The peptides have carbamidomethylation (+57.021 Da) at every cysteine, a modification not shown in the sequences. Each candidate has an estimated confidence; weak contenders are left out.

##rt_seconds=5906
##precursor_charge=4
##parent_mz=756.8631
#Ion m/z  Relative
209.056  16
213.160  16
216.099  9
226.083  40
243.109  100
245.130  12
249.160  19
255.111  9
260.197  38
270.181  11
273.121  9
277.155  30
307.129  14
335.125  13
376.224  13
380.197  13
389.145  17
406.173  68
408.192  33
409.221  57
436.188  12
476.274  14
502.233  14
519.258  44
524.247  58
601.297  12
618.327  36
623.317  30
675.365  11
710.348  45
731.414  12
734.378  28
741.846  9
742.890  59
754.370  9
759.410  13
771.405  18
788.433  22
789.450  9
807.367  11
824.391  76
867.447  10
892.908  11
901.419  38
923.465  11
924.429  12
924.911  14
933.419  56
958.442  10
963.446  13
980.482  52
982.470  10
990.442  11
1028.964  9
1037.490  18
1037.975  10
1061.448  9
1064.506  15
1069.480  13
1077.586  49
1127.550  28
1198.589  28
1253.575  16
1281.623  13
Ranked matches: {"NQYLVLGVGTNPNGDHM[Oxidation]AFGVNSVDSFR": 0.99}
PTMs: oxidation on M17
Formula: C131H198N38O43S
Calculated monoisotopic mass: 3023.4196 Da
Explained intensity: 69%
Backbone bonds with an ion: 19 of 27
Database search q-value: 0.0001
Precursor neutral mass: 3023.423 Da
Stretches of unproven order: N1-Q2, G9-T10, P12-D15, H16-M17, S26-R28
Marked peaks: 243.109 b2 | 824.391 y7 | 406.173 b3 | 524.247 y4 | 409.221 y3 | 933.419 y17++ | 980.482 y9 | 710.348 y6 | 519.258 b4 | 226.083 b2-NH3 | 901.419 y17-CH4SO++ | 618.327 b5 | 277.155 int(YL) | 623.317 y5 | 1198.589 y11 | 1127.550 y10 | 788.433 b7 | 249.160 int(YL-CO) | 771.405 b7-NH3 | 389.145 b3-NH3 | 213.160 int(LV) | 924.911 y17-NH3++ | 502.233 b4-NH3 | 1069.480 y20++ | 1281.623 y12-CH4SO | 376.224 int(YLV) | 601.297 b5-NH3 | 731.414 b6 | 923.465 y8 | 270.181 int(VLG) | 990.442 y18++ | 807.367 y7-NH3 | 958.442 y18-CH4SO++ | 255.111 int(GTN-H2O) | 216.099 int(TN) | 273.121 int(GTN) | 741.846 y13++

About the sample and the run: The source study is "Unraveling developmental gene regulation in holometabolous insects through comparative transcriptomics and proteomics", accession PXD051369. Sample species: Bombyx mori. Conditions of this sample: material: whole animal; time: egg, freshly laid (white); stage: egg. Protease used: trypsin. Peptides were fragmented with HCD and the spectra were recorded on Orbitrap Exploris 480.